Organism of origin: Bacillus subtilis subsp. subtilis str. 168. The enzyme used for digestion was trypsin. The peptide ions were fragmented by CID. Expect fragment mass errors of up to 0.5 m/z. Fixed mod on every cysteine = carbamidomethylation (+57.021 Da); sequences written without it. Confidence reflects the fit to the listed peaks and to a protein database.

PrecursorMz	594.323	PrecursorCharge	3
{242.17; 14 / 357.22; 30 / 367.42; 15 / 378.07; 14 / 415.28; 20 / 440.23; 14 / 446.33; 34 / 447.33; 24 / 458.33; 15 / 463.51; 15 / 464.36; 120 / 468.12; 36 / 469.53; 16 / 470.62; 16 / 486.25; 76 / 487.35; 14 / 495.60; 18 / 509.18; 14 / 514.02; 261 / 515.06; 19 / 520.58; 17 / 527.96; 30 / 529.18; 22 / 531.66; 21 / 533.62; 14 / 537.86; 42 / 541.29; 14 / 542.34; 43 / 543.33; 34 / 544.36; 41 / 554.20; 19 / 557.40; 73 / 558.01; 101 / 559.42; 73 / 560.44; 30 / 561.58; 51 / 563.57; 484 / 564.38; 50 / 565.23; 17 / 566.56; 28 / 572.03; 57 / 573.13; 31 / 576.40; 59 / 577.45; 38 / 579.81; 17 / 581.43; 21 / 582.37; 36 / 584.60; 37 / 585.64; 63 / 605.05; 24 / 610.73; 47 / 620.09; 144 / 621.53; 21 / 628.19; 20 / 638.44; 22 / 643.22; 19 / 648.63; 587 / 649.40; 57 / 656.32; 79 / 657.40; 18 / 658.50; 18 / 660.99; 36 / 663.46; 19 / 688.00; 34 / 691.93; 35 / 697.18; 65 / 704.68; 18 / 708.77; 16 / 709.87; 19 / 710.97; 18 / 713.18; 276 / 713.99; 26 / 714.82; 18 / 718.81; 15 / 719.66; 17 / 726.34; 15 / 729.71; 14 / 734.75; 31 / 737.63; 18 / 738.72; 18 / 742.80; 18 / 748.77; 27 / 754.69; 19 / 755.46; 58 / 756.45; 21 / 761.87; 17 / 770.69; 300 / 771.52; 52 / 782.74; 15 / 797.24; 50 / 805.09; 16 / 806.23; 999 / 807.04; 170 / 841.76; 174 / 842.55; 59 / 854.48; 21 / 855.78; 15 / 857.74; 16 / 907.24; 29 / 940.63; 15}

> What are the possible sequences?
VAADEGLVVPVVRDADR (99%)

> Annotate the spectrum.
464.36 = y8 2+; 514.02 = y9 2+; 563.57 = y10 2+; 620.09 = y11 2+; 648.63 = y12 2+; 713.18 = y13 2+; 770.69 = y14 2+; 806.23 = y15 2+; 841.76 = y16 2+; 357.22 = b4; 486.25 = b5; 656.32 = b7; 755.46 = b8; 854.48 = b9; 487.35 = b5 isotope; 657.40 = b7 isotope; 756.45 = b8 isotope

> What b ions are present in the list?
b4, b5, b7, b8 and b9.